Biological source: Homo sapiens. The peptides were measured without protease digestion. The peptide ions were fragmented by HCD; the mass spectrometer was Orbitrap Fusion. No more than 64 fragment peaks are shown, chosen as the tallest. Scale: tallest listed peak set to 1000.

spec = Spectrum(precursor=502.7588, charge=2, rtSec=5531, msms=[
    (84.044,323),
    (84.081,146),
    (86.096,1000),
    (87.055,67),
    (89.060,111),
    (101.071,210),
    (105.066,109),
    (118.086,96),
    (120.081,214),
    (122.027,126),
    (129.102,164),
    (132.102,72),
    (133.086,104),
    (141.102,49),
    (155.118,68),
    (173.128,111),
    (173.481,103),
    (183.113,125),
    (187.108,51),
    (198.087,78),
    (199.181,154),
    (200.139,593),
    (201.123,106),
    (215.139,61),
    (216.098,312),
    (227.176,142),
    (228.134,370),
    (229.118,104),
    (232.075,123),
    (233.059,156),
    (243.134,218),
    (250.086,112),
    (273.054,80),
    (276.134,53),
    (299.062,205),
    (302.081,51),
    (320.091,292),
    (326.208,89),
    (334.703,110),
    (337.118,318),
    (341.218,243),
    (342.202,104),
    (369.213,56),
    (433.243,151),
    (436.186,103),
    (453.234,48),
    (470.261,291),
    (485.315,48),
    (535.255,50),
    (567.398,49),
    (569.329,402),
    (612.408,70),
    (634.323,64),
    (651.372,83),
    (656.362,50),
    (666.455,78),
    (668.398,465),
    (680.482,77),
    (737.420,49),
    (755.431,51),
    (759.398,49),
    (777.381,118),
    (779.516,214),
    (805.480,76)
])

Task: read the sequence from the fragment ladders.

The neutral mass calculated from the precursor m/z 502.7588 and charge 2+ is 1003.503 Da.

y-ion ladder, read starting at the C-terminus, from H2O plus a proton (19.018):
y1 122.027: +103.009 = C
y2 250.086: +128.059 = Q
y3 337.118: +87.032 = S
y4 436.186: +99.068 = V
y5 535.255: +99.069 = V
y7 777.381: +242.126 = possibly E + L/I, or K + N
Remaining mass between the last y ion and MH+: 227.13 = possibly A + R, or L/I + N, or Q + V

Take a proton (1.007) as the start and read the b series from the N-terminus:
b2 228.134: +227.127 = possibly A + R, or L/I + N, or Q + V
b3 341.218: +113.084 = L/I
b4 470.261: +129.043 = E
b5 569.329: +99.068 = V
b6 668.398: +99.069 = V
b7 755.431: +87.033 = S
End of the b ladder to MH+ - H2O: 231.07 = possibly C + Q

Together the steps give <gap 227.127>LEVVSQC, with each open stretch written as its mass. Each L may be isoleucine.

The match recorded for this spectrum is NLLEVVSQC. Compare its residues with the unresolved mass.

227.127 = NL (calculated 227.127)
The peptide's calculated mass is 1003.501 Da.

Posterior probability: 0.99
What each peak is: 84.044 imm(E-H2O) | 86.096 imm(L/I) | 87.055 a1 | 101.071 imm(Q) | 122.027 y1 | 187.108 VS internal | 198.087 SQ-H2O internal | 199.181 LL-CO internal | 200.139 a2 | 201.123 EV-CO internal | 215.139 LE-CO internal | 216.098 SQ internal | 227.176 LL internal | 228.134 b2 | 229.118 EV internal | 232.075 y2-H2O | 233.059 y2-NH3 | 243.134 LE internal | 250.086 y2 | 320.091 y3-NH3 | 337.118 y3 | 341.218 b3 | 342.202 LEV internal | 436.186 y4 | 453.234 b4-NH3 | 470.261 b4 | 535.255 y5 | 569.329 b5 | 651.372 b6-NH3 | 668.398 b6 | 737.420 b7-H2O | 755.431 b7 | 777.381 y7